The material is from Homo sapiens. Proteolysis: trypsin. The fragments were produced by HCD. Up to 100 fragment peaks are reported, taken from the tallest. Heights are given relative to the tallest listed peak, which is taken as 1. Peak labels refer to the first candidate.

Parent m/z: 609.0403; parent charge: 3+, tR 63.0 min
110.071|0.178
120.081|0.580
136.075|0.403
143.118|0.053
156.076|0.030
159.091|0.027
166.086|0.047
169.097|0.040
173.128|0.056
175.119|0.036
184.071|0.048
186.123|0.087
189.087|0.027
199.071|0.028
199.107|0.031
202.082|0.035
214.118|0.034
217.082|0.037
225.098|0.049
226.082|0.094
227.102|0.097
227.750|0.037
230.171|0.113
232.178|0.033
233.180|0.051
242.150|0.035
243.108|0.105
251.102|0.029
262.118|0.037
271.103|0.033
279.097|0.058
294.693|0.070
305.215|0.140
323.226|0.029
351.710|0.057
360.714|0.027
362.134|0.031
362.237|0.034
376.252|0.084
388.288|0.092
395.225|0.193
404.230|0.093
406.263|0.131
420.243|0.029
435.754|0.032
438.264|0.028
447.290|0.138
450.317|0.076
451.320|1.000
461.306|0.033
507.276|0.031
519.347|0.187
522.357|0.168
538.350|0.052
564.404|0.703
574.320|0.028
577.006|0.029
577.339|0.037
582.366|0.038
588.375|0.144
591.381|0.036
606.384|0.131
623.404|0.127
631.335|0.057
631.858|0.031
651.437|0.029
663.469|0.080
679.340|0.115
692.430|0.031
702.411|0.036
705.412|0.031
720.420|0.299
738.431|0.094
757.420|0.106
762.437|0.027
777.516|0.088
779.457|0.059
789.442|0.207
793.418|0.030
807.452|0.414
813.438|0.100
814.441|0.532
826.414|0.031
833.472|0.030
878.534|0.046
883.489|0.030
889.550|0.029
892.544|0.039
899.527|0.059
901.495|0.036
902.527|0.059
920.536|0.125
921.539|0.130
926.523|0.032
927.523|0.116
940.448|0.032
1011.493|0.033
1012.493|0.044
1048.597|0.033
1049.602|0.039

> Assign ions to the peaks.
- tag ion, 305.215
- b1, 406.263
- y1, 451.320
- b2, 519.347
- y2, 564.404
- b3, 606.384
- y3, 663.469
- a4, 692.430
- b4-H2O, 702.411
- b4, 720.420
- y4, 777.516
- a5, 779.457
- b5-H2O, 789.442
- b5, 807.452
- a6, 892.544
- b6-H2O, 902.527
- b6, 920.536
- b6 isotope, 921.539
- b7, 1048.597
- b7 isotope, 1049.602

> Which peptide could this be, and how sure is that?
{"(+304.21)-TLSNSLQNVIK(+304.21)": 0.99}
Likely interfering peptide: (+304.21)-DGMAFNALIHK(+304.21) (3+), giving y2 588.375, b4 679.340, b5 826.414, b6 940.448, b7 1011.493